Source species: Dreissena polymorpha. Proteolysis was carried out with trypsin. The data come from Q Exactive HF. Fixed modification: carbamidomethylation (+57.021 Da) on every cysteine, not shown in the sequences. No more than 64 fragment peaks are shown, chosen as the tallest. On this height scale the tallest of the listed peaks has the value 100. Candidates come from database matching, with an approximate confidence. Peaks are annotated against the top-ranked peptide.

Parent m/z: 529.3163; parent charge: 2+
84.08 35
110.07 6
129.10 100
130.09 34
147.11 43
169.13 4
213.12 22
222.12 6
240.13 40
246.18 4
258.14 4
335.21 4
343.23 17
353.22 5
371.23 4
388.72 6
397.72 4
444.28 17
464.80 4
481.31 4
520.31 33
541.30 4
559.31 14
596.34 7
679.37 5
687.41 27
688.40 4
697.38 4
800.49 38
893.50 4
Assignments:
| m/z | ion |
|---|---|
| 147.11 | y1 +K |
| 246.18 | y2 +V |
| 343.23 | y3 +P |
| 444.28 | y4 +T |
| 559.31 | y5 +D |
| 687.41 | y6 +K |
| 800.49 | y7 +L |
| 464.80 | y8++ +K |
| 258.14 | b2 +EK |
| 371.23 | b3 +L |
| 129.10 | y1-H2O |
| 130.09 | y1-NH3 |
| 541.30 | y5-H2O |
| 240.13 | b2-H2O |
| 353.22 | b3-H2O |
| 481.31 | b4-H2O |
| 596.34 | b5-H2O |
| 697.38 | b6-H2O |
| 397.72 | b7-H2O++ |
| 893.50 | b8-H2O |
| 520.31 | precursor-H2O++ |
| 84.08 | immonium K-NH3 |
Ranked matches:
#1 EKLKDTPVK (confidence 99%)
Modifications: none
Monoisotopic mass: 1056.6179 Da
Precursor mass error: +0.1 ppm
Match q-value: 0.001
Measured neutral mass: 1056.618 Da
Stretches of unproven order: none